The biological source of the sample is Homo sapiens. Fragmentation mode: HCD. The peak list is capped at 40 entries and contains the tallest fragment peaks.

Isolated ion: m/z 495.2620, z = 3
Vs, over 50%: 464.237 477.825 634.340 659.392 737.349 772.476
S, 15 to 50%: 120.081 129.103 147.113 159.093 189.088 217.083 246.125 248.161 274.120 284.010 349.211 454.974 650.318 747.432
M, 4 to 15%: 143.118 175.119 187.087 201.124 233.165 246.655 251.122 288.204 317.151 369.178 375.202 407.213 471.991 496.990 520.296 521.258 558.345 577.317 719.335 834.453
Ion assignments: 147.11 [y1]; 248.16 [y2]; 349.21 [y3]; 464.24 [y4]; 650.32 [y5]; 737.35 [y6]; 369.18 [y6^2]; 407.21 [b3]; 520.30 [b4]; 577.32 [b5]; 634.34 [b6]; 747.43 [b7]; 834.45 [b8]; 129.10 [y1-H2O]; 317.15 [y5-NH3^2]; 719.34 [y6-H2O]; 189.09 [internal DT-CO]; 201.12 [internal LS]; 217.08 [internal DT]; 246.13 [internal SW-CO]; 274.12 [internal SW]; 375.20 [internal FIGG]; 120.08 [F immonium]; 159.09 [W immonium]
First choice: KMFIGGLSWDTTK - 0.99
Elemental formula: C68H106N16O19S
Error: +6.8 ppm
Intensity explained: 67%
Order not shown by the fragments: K1-F3